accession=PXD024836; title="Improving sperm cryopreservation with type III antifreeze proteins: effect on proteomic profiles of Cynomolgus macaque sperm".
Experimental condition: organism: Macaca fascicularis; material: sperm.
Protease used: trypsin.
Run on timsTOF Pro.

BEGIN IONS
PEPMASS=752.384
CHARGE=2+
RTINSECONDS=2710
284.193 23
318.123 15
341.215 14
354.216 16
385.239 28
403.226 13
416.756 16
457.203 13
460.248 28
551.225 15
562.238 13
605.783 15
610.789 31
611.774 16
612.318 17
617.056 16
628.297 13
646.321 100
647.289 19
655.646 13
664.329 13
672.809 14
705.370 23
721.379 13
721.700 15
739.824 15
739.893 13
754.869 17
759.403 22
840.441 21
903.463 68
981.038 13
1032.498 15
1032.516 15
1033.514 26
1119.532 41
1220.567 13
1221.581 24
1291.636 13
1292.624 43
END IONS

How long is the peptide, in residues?
It contains 14 residues.

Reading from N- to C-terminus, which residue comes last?
R = arginine.

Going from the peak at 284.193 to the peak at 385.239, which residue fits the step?
The two peaks differ by 101.046; this matches threonine (T), residue mass 101.048.

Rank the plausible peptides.
IVATSEGSLWGLDR (prob. 0.99)

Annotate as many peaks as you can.
284.193 is b3 | 318.123 is TSE internal | 385.239 is b4 | 403.226 is y3 | 460.248 is y4 | 610.789 is y11++ | 646.321 is y5 | 759.403 is y6 | 840.441 is b9-H2O | 903.463 is y8 | 1032.516 is y9 | 1119.532 is y10 | 1220.567 is y11 | 1291.636 is y12